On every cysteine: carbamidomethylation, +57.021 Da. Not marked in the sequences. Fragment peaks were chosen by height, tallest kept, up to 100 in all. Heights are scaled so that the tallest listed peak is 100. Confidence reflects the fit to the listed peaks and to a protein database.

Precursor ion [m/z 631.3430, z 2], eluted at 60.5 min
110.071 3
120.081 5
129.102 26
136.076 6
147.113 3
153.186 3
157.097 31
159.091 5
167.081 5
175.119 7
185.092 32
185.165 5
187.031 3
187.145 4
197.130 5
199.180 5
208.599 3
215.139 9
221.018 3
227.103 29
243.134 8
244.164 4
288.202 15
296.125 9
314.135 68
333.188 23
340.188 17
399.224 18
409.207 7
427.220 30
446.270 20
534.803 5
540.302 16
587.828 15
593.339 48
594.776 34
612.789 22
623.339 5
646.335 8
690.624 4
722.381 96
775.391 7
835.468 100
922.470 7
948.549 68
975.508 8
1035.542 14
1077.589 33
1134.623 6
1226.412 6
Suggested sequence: SPELLEFLGTR - very strong, 99%
Calculated monoisotopic mass: 1260.6714 Da
Precursor error: +0.0 ppm
Matched intensity: 76%
Bonds covered: 9 of 10
Protein match: HCLS1-binding protein 3 (HS1BP3, Q53T59)
Location: 128-138
Protein's organism: Homo sapiens
Observed mass: 1260.671 Da
Order not fixed by the main ion series: G9-T10
Peak annotations: 120.08 -> imm F, 157.10 -> a2, 167.08 -> b2-H2O, 175.12 -> y1, 185.09 -> b2, 215.14 -> int(EL-CO), 227.10 -> int(PE), 243.13 -> int(EL), 296.13 -> b3-H2O, 314.14 -> b3, 333.19 -> y3, 340.19 -> int(PEL), 399.22 -> a4, 409.21 -> b4-H2O, 427.22 -> b4, 446.27 -> y4, 540.30 -> b5, 587.83 -> y10 2+, 593.34 -> y5, 722.38 -> y6, 835.47 -> y7, 948.55 -> y8, 1077.59 -> y9

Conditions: The biological source of the sample is Homo sapiens. These are HCD spectra.